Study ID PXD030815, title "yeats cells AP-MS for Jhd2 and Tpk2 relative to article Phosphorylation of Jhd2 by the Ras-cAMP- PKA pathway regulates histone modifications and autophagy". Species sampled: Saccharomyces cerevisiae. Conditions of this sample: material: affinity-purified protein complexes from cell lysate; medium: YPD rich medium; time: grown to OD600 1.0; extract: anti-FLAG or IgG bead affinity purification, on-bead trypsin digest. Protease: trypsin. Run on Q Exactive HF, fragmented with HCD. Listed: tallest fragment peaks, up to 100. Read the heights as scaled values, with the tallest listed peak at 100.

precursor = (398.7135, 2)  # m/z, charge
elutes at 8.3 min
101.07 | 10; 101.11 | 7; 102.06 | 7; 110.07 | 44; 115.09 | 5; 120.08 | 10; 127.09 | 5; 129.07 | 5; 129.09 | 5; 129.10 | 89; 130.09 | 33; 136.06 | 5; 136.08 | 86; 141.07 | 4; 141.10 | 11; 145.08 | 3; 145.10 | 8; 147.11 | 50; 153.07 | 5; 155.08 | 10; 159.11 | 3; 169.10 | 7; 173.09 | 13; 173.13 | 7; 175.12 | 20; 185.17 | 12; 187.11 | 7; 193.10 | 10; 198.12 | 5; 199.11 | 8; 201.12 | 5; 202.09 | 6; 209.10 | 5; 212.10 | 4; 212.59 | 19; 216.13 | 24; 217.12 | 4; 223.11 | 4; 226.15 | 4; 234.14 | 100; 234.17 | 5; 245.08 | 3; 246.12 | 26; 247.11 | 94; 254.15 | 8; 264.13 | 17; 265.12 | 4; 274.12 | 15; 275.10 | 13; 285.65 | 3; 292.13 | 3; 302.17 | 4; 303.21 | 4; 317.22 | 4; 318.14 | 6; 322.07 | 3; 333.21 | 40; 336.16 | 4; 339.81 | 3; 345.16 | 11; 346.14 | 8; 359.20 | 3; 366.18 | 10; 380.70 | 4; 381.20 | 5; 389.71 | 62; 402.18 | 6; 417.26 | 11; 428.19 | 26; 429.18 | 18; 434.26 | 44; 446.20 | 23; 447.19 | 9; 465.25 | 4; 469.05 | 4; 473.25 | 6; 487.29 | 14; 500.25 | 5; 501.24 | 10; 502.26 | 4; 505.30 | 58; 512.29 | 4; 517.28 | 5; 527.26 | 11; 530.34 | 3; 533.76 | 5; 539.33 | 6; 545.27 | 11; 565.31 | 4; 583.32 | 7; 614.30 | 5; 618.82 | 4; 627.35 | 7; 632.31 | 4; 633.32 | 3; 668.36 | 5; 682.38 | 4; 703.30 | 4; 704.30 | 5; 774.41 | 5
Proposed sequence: QYATVSK (99%)
PTMs: none
Elemental formula: C35H57N9O12
Error: -0.3 ppm
Intensity explained: 59%
Residues whose order the peaks leave open: none
Fragment annotation: 101.07 a1 | 101.11 Imm-K | 129.10 y1-H2O | 130.09 y1-NH3 | 136.08 Imm-Y | 145.10 AT-CO internal | 147.11 y1 | 155.08 AT-H2O internal | 159.11 VS-CO internal | 169.10 VS-H2O internal | 173.09 AT internal | 173.13 TV-CO internal | 187.11 VS internal | 201.12 TV internal | 216.13 y2-H2O | 217.12 y2-NH3 | 234.14 y2 | 264.13 a2 | 274.12 b2-H2O | 275.10 b2-NH3 | 292.13 b2 | 318.14 YAT-H2O internal | 333.21 y3 | 336.16 YAT internal | 345.16 b3-H2O | 346.14 b3-NH3 | 359.20 ATVS internal | 389.71 parent-H2O^2+ | 434.26 y4 | 446.20 b4-H2O | 487.29 y5-H2O | 505.30 y5 | 545.27 b5-H2O | 632.31 b6-H2O | 668.36 y6